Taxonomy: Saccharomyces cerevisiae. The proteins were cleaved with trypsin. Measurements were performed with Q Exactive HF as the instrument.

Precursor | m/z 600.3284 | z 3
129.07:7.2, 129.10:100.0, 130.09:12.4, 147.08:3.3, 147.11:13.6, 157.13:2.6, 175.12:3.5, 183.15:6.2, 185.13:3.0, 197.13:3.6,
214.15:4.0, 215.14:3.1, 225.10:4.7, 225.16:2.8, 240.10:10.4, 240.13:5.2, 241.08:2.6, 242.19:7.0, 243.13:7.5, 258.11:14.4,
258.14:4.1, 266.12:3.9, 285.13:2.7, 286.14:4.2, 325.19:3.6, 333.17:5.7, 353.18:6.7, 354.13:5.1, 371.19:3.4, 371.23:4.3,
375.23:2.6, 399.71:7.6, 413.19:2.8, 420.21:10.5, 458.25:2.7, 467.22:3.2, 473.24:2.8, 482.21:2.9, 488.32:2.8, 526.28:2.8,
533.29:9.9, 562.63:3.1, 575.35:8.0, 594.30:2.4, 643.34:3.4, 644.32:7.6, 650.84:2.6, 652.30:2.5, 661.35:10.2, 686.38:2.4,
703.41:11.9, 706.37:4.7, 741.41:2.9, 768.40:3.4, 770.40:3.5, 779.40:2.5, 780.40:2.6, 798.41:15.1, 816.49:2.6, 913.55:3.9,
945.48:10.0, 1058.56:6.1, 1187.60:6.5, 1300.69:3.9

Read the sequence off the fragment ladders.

The precursor sits at m/z 600.3284 with charge 3+, so the neutral mass is 1797.963 Da.

y series, C-terminal residue first, counted from water plus a proton (19.018):
y1 147.11: +128.09 = K
y 333.17: +186.06 = tentatively W, or A + D, or E + G, order unknown
y 420.21: +87.04 = S
y 533.29: +113.08 = L/I
y 661.35: +128.06 = Q
y 798.41: +137.06 = H
y 945.48: +147.07 = F
y 1058.56: +113.08 = L/I
y 1187.60: +129.04 = E
y 1300.69: +113.09 = L/I
From the end of the y ladder to the whole peptide (MH+): 498.28 = a gap, not read here

b ions read from the N-terminal end; the starting point is a proton (1.007):
b2 242.19: +241.18 = tentatively K + L/I, order unknown
b3 371.23: +129.04 = E
b 741.41: +370.18 = a gap, not read here

Given the precursor mass, the b ion at 371.23 and the y ion at 1300.69 break bonds that are 128.06 apart: Q

Combined: {241.18}EQLELFHQLS{186.06}K. These steps give only the mass of each gap. Mass does not tell L from I, so L stands for either.

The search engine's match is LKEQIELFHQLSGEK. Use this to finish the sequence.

241.18 Da is LK, whose residues add up to 241.179.
186.06 Da is GE, whose residues add up to 186.064.
Whole peptide: calculated 1797.962 Da, measured 1797.963.

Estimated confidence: confident, 99%
Identified fragments: 129.10 (y1-H2O) | 798.41 (y7) | 147.11 (y1) | 130.09 (y1-NH3) | 420.21 (y4) | 661.35 (y6) | 945.48 (y8) | 533.29 (y5) | 399.71 (y7^2+) | 644.32 (y6-NH3) | 242.19 (b2) | 353.18 (internal-EQI-H2O) | 1187.60 (y10) | 1058.56 (y9) | 333.17 (y3) | 706.37 (y12-NH3^2+) | 371.23 (b3) | 258.14 (y2-H2O) | 1300.69 (y11) | 770.40 (y13-H2O^2+) | 371.19 (internal-EQI) | 643.34 (y6-H2O) | 562.63 (y14^3+) | 741.41 (b6) | 413.19 (internal-FHQ) | 473.24 (y8^2+) | 526.28 (internal-LFHQ) | 225.16 (b2-NH3) | 780.40 (y7-H2O) | 650.84 (y11^2+) | 779.40 (y13^2+) | 594.30 (y10^2+)